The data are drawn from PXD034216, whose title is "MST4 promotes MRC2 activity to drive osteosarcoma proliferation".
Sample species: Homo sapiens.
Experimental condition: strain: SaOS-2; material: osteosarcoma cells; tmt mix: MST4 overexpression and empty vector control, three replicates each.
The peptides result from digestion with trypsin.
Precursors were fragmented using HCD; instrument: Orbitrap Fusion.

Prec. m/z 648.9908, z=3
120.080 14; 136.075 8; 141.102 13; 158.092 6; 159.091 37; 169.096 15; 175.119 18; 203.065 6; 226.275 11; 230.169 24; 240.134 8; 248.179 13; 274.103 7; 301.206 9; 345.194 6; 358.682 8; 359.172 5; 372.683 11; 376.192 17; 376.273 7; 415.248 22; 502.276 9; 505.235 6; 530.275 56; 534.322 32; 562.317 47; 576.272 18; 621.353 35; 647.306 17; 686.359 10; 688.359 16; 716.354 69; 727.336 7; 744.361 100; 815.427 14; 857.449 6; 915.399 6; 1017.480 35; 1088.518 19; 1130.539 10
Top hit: (tmt)-DGQWVSDALPAAEGGSR
Est. probability: 0.99
Could also be: none
Mods: a TMT 6/10/11-plex tag on the N-terminus
Theoretical neutral mass: 1943.9540 Da
Mass error: -1.8 ppm
Bond coverage: 12 of 16
Residues the ladder does not order: G2-Q3, S6-D7, G14-S16
Marked peaks: 141.102: int PA-CO, 158.092: y(1)-NH3+, 159.091: imm(W), 169.096: int PA, 175.119: y(1)+, 203.065: int SD, 230.169: intact tag, 240.134: int PAA, 274.103: int SDA, 345.194: b(1)+, 372.683: y(8)++, 376.192: y(4)+, 502.276: a(3)+, 505.235: y(5)+, 530.275: b(3)+, 576.272: y(6)+, 647.306: y(7)+, 688.359: a(4)+, 716.354: b(4)+, 727.336: y(8)-NH3+, 744.361: y(8)+, 815.427: b(5)+, 857.449: y(9)+, 1017.480: b(7)+, 1088.518: b(8)+, 1130.539: y(12)+